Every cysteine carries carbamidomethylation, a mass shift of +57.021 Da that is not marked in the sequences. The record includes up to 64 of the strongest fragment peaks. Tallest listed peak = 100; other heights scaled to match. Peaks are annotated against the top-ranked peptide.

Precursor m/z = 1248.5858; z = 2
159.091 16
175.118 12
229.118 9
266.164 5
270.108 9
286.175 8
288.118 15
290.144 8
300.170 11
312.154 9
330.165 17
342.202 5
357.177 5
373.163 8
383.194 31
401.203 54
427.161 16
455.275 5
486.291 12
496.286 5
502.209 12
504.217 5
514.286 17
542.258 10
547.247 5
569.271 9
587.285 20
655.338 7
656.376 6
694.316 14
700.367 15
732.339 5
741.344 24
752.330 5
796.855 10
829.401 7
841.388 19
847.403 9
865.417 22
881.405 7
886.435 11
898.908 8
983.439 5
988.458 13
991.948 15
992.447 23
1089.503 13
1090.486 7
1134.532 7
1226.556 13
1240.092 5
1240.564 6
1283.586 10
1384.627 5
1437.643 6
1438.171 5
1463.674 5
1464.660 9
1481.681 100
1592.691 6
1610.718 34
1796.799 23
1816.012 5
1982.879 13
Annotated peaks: 175.118 y1 +R, 290.144 y2 +D, 547.247 y4 +QE, 694.316 y5 +F, 841.388 y6 +F, 988.458 y7 +F, 1089.503 y8 +T, 1226.556 y9 +H, 1283.586 y10 +G, 1384.627 y11 +T, 1481.681 y12 +P, 741.344 y12²⁺, 1610.718 y13 +E, 1796.799 y14 +W, 898.908 y14²⁺, 1982.879 y15 +W, 991.948 y15²⁺, 1134.532 y18²⁺ +TAI, 229.118 b2 +ID, 330.165 b3 +T, 401.203 b4 +A, 514.286 b5 +I, 700.367 b6 +W, 886.435 b7 +W, 1463.674 y12-H2O, 1464.660 y12-NH3, 732.339 y12-H2O²⁺, 1592.691 y13-H2O, 796.855 y13-H2O²⁺, 983.439 y15-NH3²⁺, 312.154 b3-H2O, 383.194 b4-H2O, 486.291 a5, 270.108 int. DTA-H2O, 286.175 int. TAI, 288.118 int. DTA, 300.170 int. IW, 373.163 int. WW, 502.209 int. WWE, 159.091 immonium W, 992.447 y15²⁺ 13C
Leading candidate: IDTAIWWEPTGHTFFFQEDR
Probability: 0.99
Modifications: none
Calculated monoisotopic mass: 2495.1546 Da
Order taken from the database: I1-D2, Q17-E18

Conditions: Acquired with HCD fragmentation. Origin: chemical peptide synthesis.